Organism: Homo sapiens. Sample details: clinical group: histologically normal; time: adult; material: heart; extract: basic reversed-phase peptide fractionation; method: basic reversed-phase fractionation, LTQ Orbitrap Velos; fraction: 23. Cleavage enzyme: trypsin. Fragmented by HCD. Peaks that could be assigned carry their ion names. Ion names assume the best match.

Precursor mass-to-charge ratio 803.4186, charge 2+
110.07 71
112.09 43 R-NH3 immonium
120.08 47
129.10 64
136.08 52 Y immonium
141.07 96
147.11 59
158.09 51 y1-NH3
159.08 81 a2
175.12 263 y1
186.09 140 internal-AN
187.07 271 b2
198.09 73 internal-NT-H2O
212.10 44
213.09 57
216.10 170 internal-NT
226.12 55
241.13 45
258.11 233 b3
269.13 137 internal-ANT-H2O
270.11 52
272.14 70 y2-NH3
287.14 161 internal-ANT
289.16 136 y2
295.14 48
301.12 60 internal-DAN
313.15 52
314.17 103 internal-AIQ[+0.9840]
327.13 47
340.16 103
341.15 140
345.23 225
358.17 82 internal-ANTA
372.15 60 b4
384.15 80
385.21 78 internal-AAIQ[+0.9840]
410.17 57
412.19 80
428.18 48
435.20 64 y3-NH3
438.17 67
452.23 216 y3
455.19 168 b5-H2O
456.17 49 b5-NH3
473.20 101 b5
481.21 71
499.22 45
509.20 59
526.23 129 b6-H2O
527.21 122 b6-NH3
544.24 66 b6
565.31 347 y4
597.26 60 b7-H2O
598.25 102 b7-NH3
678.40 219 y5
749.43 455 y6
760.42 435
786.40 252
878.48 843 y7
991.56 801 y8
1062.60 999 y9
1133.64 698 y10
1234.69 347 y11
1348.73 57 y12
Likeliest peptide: ADANTAAIQ[+0.9840]AILYNR [very high]
Matched intensity: 77%
Organism: Homo sapiens
Order not shown by the fragments: A1-D2